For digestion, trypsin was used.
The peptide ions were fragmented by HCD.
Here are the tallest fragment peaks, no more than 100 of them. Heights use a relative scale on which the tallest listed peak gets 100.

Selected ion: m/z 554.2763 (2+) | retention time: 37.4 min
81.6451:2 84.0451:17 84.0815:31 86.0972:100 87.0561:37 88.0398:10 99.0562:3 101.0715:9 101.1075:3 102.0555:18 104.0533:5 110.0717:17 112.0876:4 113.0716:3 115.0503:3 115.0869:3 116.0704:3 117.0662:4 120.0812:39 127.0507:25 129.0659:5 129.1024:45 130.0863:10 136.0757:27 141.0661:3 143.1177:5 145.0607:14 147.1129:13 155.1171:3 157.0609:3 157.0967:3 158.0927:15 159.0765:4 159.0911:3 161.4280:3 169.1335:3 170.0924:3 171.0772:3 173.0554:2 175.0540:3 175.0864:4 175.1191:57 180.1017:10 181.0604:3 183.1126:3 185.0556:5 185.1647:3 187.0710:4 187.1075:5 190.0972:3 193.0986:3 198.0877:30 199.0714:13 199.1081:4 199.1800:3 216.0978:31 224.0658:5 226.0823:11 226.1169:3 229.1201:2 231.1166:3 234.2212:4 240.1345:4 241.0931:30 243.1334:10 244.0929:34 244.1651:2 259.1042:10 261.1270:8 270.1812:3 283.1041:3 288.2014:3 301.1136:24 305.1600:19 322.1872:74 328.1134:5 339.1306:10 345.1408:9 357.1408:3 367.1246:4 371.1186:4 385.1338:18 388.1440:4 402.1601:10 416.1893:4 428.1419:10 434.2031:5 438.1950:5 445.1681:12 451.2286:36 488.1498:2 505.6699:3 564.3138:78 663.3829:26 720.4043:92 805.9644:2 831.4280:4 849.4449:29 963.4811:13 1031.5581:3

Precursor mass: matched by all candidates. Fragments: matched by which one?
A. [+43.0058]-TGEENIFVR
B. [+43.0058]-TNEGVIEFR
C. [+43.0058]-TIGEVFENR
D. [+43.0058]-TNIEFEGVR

Candidate B: [+43.0058]-TNEGVIEFR.

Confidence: almost certain, 99%
Assignments: y1 (175.1191), y2 (322.1872), y3 (451.2286), y4 (564.3138), y5 (663.3829), y6 (720.4043), y7 (849.4449), y8 (963.4811), b1 (145.0607), b2 (259.1042), b3 (388.1440), b4 (445.1681), y1-NH3 (158.0927), y2-NH3 (305.1600), y3-NH3 (434.2031), y7-H2O (831.4280), b2-H2O (241.0931), b3-NH3 (371.1186), b4-NH3 (428.1419), a1 (117.0662), int(GV-CO) (129.1024), int(GV) (157.0967), int(EG-CO) (159.0765), int(EG) (187.0710), int(NE-CO) (216.0978), int(NE-H2O) (226.0823), int(IE) (243.1334), int(NE) (244.0929), int(GVI) (270.1812), int(NEG-H2O) (283.1041), int(NEG) (301.1136), imm(E-H2O) (84.0451), imm(L/I) (86.0972), imm(N) (87.0561), imm(E) (102.0555), imm(R-NH3) (112.0876), imm(F) (120.0812)